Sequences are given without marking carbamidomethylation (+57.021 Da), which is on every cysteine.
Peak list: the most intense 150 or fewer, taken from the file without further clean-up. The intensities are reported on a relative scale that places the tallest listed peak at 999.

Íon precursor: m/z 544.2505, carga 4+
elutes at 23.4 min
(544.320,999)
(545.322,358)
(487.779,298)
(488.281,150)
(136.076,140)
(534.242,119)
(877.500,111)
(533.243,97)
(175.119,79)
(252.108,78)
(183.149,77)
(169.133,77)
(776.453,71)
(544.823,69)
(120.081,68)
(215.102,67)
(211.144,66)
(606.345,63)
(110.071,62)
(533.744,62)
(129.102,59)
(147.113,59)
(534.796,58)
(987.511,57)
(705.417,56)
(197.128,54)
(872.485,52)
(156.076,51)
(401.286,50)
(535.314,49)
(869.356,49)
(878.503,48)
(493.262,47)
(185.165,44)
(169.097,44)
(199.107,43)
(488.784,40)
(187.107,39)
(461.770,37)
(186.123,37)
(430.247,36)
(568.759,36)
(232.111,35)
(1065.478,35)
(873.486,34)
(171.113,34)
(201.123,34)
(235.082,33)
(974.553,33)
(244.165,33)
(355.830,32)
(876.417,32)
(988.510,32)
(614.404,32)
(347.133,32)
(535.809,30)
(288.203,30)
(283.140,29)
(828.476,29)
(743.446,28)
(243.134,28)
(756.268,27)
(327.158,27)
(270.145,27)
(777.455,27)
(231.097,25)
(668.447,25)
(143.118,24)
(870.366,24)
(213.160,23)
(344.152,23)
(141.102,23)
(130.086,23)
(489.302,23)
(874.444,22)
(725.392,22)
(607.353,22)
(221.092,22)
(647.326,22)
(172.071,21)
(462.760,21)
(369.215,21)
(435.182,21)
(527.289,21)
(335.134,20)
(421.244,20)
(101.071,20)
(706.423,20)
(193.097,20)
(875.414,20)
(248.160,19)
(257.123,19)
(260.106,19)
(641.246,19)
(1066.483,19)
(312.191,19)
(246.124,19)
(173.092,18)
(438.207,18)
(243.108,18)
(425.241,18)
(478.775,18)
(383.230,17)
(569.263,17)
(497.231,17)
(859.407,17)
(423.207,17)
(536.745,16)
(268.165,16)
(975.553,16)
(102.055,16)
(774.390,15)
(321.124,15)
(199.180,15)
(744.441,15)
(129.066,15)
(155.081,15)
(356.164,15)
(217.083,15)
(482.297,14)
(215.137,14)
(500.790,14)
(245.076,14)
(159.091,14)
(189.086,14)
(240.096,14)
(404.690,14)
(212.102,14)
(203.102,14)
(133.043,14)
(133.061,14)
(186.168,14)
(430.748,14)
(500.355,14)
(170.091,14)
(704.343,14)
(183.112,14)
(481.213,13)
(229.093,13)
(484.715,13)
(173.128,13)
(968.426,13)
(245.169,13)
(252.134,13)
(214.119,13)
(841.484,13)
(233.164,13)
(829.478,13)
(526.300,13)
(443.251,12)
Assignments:
  156.076 y1
  243.108 y2
  344.152 y3
  481.213 y4
  641.246 y5
  321.124 y5^2
  756.268 y6
  869.356 y7
  435.182 y7^2
  968.426 y8
  484.715 y8^2
  1065.478 y9
  533.243 y9^2
  355.830 y9^3
  568.759 y10^2
  252.108 b2
  534.242 b5
  647.326 b6
  704.343 b7
  875.414 b9
  438.207 b9^2
  235.082 b2-17
  229.093 internal GNG
  268.165 internal APV
  283.140 internal PGQ
  335.134 internal NGY
  425.241 internal PVLD
  101.071 immonium Q
  110.071 immonium H
  133.043 immonium C(cam)
  136.076 immonium Y
  356.164 y9^3+i
  533.744 y9^2+i
  569.263 y10^2+i
  870.366 y7+i
  1066.483 y9+i
First choice: NHPGQIGNGYAPVLDCHTSH, 99%
Modified residues: only the fixed ones
Formula: C92H136N30O30S
Monoisotopic mass: 2172.9759 Da
Explained intensity: 20%
Bond coverage: 15 of 19
Measured neutral mass: 2172.973 Da

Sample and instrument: Sample origin: Arabidopsis thaliana. Proteins were cut into peptides with trypsin. Tandem mass spectra were obtained on LTQ by means of HCD fragmentation.